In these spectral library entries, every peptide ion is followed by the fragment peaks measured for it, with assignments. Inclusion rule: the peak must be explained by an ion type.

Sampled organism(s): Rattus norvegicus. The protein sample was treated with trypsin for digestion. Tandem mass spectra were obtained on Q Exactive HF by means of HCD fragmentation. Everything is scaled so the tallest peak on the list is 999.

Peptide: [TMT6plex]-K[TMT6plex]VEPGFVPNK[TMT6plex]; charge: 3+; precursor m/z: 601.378
587.371 : 999 y3,
558.846 : 399 b6^2,
408.274 : 395 b3^2,
608.379 : 237 b7^2,
230.171 : 234 cleaved tag,
376.276 : 219 y1,
294.188 : 193 y3^2,
485.312 : 163 b5^2,
490.320 : 131 y2,
987.591 : 116 y7,
815.542 : 114 b3,
1116.691 : 92 b6,
1215.749 : 85 b7,
302.152 : 58 int. PGF,
120.081 : 53 Imm-F,
686.452 : 51 y4,
595.367 : 45 p-H2O^3,
1088.694 : 42 a6,
456.802 : 32 b4^2,
569.361 : 30 y3-H2O,
155.082 : 29 int. PG,
969.602 : 29 b5,
833.516 : 28 y5,
294.217 : 26 b1^2
P(correct): 99%

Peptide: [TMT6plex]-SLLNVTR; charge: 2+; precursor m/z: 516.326
175.119 : 999 y1,
230.171 : 707 cleaved tag,
657.417 : 356 b4,
158.093 : 201 y1-NH3,
317.204 : 176 b1,
507.321 : 152 p-H2O^2,
756.484 : 150 b5,
430.290 : 145 b2,
259.140 : 139 y2-NH3,
112.088 : 115 Imm-R-NH3,
543.371 : 110 b3,
276.168 : 61 y2,
289.207 : 56 a1
P(correct): 99%

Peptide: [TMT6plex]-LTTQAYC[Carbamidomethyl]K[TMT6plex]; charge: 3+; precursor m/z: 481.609
376.276 : 999 y1,
136.076 : 759 Imm-Y,
536.308 : 731 y2,
230.171 : 485 cleaved tag,
744.448 : 313 b5,
673.410 : 306 b4,
699.369 : 188 y3,
101.072 : 149 Imm-Q,
545.353 : 137 b3,
343.254 : 129 b1,
527.341 : 119 b3-H2O,
444.305 : 82 b2,
133.043 : 74 Imm-C(cam),
770.405 : 63 y4,
268.657 : 48 y2^2
P(correct): 99%

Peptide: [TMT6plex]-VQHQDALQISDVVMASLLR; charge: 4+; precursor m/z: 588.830
575.315 : 999 b8^2,
690.399 : 933 y6,
732.887 : 700 b11^2,
559.357 : 647 y5,
454.745 : 501 b6^2,
789.468 : 472 y7,
511.287 : 437 b7^2,
488.321 : 410 y4,
230.170 : 238 cleaved tag,
175.119 : 233 y1,
104.053 : 215 Imm-M,
419.225 : 196 b5^2,
101.071 : 195 Imm-Q,
723.881 : 187 b11-H2O^2,
631.860 : 182 b9^2,
1021.557 : 170 b7,
594.358 : 128 b3,
110.072 : 108 Imm-H,
675.379 : 101 b10^2,
401.289 : 93 y3,
837.440 : 89 b5,
908.481 : 87 b6,
457.299 : 84 b2,
288.203 : 81 y2,
271.177 : 77 y2-NH3,
242.150 : 72 int. LQ,
1003.567 : 69 y9
P(correct): 99%

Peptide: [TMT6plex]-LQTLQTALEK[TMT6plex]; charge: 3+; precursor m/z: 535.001
505.321 : 999 y2,
376.276 : 934 y1,
572.362 : 783 b3,
618.405 : 737 y3,
685.446 : 604 b4,
230.171 : 388 cleaved tag,
689.441 : 279 y4,
471.314 : 243 b2,
101.072 : 236 Imm-Q,
790.491 : 224 y5,
813.504 : 224 b5,
554.351 : 198 b3-H2O,
544.367 : 196 a3,
487.309 : 156 y2-H2O,
896.539 : 111 b6-H2O,
507.317 : 111 y7-H2O^2,
657.451 : 91 a4,
343.256 : 83 b1,
914.552 : 72 b6,
985.581 : 70 b7,
173.092 : 68 int. TA,
667.437 : 64 b4-H2O
P(correct): 99%

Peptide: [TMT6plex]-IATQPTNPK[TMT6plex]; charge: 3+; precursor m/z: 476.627
376.276 : 999 y1,
230.171 : 813 cleaved tag,
473.330 : 753 y2,
643.399 : 467 b4,
515.343 : 232 b3,
237.168 : 181 y2^2,
587.372 : 172 y3,
414.291 : 157 b2,
101.071 : 135 Imm-Q,
497.331 : 132 b3-H2O,
625.393 : 94 b4-H2O,
343.253 : 89 b1
P(correct): 99%